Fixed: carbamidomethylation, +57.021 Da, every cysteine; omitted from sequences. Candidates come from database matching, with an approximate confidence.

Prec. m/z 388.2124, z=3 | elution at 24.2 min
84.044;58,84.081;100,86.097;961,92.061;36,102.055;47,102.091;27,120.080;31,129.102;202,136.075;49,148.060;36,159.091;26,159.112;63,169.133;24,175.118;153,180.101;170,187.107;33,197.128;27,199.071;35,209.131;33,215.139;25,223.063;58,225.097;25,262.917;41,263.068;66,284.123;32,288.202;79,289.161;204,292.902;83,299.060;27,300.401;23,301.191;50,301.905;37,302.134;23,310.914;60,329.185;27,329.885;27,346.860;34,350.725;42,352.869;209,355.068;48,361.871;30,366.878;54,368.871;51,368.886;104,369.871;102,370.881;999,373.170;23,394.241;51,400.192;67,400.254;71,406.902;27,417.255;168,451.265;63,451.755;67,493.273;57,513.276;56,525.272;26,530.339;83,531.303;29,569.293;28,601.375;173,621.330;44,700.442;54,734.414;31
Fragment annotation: 175.118 is y1+, 289.161 is y3+, 417.255 is y4+, 209.131 is y4++, 530.339 is y5+, 601.375 is y6+, 301.191 is y6++, 700.442 is y7+, 350.725 is y7++, 394.241 is y8++, 451.755 is y9++, 525.272 is y10++, 493.273 is y10-CH4SO++, 197.128 is b2-CH4SO+, 569.293 is b6-CH4SO+, 366.878 is precursor-CH4SO+++, 284.123 is internal DSV-H2O, 302.134 is internal DSV, 373.170 is internal DSVA, 84.081 is immonium K-NH3, 86.097 is immonium L/I
Plausible peptides:
1. LM[Oxidation]DSVALKGGR | near certain, 99%
Molecular formula: C48H87N15O16S
Calculated mass: 1161.6176 Da
Bonds covered: 9 of 10
Organism: Homo sapiens
Stretches of unproven order: none

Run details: The sample material stems from Homo sapiens. The sample: strain: MDA-MB-231; material: conditioned medium (secretome); method: SILAC, Q Exactive. Digestion enzyme: trypsin. The fragmentation method was HCD.